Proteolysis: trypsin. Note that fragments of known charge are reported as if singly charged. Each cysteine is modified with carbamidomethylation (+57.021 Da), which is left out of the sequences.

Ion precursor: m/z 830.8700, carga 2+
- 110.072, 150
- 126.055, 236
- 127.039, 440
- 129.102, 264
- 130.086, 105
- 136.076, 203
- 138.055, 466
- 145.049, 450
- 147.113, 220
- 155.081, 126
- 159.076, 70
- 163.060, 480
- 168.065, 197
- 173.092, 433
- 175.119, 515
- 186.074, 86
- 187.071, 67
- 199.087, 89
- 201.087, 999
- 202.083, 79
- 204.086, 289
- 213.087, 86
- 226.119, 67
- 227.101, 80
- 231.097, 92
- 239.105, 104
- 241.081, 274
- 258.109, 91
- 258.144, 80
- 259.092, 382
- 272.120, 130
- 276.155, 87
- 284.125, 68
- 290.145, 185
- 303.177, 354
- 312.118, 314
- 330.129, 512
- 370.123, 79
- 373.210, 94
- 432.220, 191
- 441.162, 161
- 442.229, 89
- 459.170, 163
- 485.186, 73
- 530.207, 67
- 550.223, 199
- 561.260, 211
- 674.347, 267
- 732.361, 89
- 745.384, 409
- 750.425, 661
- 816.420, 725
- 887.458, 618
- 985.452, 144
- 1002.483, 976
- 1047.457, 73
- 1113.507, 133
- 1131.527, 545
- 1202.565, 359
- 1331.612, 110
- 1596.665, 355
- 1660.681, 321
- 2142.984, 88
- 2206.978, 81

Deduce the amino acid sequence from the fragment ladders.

From precursor m/z 830.8700 and charge 2+, the neutral mass comes to 1659.725 Da.

y ladder (C-terminus first), start = water + proton (19.018):
y1 175.119: +156.101 = R
y2 303.177: +128.058 = Q
y3 432.220: +129.043 = E
y4 561.260: +129.040 = E
y5 674.347: +113.087 = L/I
y6 745.384: +71.037 = A
y7 816.420: +71.036 = A
y8 887.458: +71.038 = A
y9 1002.483: +115.025 = a gap consistent with D
y10 1131.527: +129.044 = E
y11 1202.565: +71.038 = A
y12 1331.612: +129.047 = E
Whole peptide (MH+) minus the last y ion: 329.12 = an unassigned stretch

The b series is read from the N-terminus and starts from a proton (1.007):
b2 201.087: +200.080 = a gap (could be A + E, in either order)
b3 330.129: +129.042 = E
b4 459.170: +129.041 = E
b5 530.207: +71.037 = A

Putting the steps together: [200.080 Da]EEAE[115.025 Da]AAALEEQR. This is not a full sequence. Mass does not tell L from I, so L stands for either.

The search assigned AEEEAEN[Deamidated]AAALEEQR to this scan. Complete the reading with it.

- AE: calculated 200.080, observed 200.080
- N[Deamidated]: calculated 115.027, observed 115.025
Its calculated mass is 1659.722 Da, and the precursor gives 1659.725.

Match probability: 0.99
Annotated peaks:
159.076,internal N[Deamidated]A-28
173.092,a2
175.119,y1
187.071,internal N[Deamidated]A
201.087,b2
231.097,internal EE-28
241.081,internal EE-18
258.109,internal EQ
259.092,internal EE
303.177,y2
312.118,b3-18
330.129,b3
432.220,y3
441.162,b4-18
459.170,b4
530.207,b5
561.260,y4
674.347,y5
745.384,y6
816.420,y7
887.458,y8
985.452,y9-17
1002.483,y9
1113.507,y10-18
1131.527,y10
1202.565,y11
1331.612,y12